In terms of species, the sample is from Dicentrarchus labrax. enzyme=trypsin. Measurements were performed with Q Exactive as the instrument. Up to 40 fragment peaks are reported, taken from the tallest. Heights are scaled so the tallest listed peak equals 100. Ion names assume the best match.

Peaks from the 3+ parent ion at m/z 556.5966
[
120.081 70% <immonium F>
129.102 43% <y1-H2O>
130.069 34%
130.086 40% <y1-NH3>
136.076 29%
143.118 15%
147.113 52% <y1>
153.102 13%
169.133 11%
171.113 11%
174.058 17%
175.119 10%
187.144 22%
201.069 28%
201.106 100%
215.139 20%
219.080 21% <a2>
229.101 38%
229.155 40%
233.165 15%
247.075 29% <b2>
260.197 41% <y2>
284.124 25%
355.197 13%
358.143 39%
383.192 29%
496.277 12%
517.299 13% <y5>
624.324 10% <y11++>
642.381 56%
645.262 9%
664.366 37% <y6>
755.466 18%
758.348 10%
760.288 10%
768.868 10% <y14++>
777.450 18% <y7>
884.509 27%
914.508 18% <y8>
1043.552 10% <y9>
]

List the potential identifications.
MDSSGFEHIFAGEIK
Posterior probability: 0.99

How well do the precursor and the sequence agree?
The error is +1.1 ppm, given a calculated m/z of 556.5960.

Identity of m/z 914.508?
What appears at m/z 914.508 is y8, namely the last 8 residues (HIFAGEIK), charge 1+.

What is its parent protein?
Uridylate-specific endoribonuclease (endou, A0A8C4DHF6), residues 256 to 270.

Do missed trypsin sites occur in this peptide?
None present.